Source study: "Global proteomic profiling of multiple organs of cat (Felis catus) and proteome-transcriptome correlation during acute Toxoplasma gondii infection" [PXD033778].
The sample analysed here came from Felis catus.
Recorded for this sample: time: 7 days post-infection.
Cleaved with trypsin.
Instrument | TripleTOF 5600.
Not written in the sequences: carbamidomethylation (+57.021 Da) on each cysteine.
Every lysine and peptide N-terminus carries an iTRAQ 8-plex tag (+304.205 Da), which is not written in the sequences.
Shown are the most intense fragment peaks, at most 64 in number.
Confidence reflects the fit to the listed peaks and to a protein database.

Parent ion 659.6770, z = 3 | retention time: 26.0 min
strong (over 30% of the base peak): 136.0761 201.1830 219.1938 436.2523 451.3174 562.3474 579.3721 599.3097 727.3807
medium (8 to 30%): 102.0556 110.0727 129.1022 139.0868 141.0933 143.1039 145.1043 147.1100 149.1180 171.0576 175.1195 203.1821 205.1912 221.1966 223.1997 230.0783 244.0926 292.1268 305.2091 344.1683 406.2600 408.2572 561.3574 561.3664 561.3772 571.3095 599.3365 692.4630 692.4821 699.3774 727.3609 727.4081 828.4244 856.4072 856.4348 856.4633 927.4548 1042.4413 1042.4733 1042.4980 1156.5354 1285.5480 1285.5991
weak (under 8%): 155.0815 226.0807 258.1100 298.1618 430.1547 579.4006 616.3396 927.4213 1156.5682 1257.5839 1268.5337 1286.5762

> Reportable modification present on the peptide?
No reportable modification.

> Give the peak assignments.
451.3174,y1 +K
579.3721,y2 +Q
692.4630,y3 +I
436.2523,b1 +M
599.3097,b2 +Y
727.3807,b3 +Q
856.4072,b4 +E
927.4548,b5 +A
1042.4733,b6 +D
1156.5354,b7 +N
1285.5480,b8 +E
561.3664,y2-H2O
562.3474,y2-NH3
1268.5337,b8-NH3
408.2572,a1
699.3774,a3
828.4244,a4
226.0807,int NE-H2O
230.0783,int DN
244.0926,int NE
258.1100,int QE
292.1268,int YQ
430.1547,int EADN
102.0556,E immonium
136.0761,Y immonium

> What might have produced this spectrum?
MYQEADNEIQK
P(correct): 99%
Other candidates: none close

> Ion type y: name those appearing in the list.
y1, y2 and y3.

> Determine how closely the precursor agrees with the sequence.
The error is -2.2 ppm relative to the theoretical m/z of 659.6784.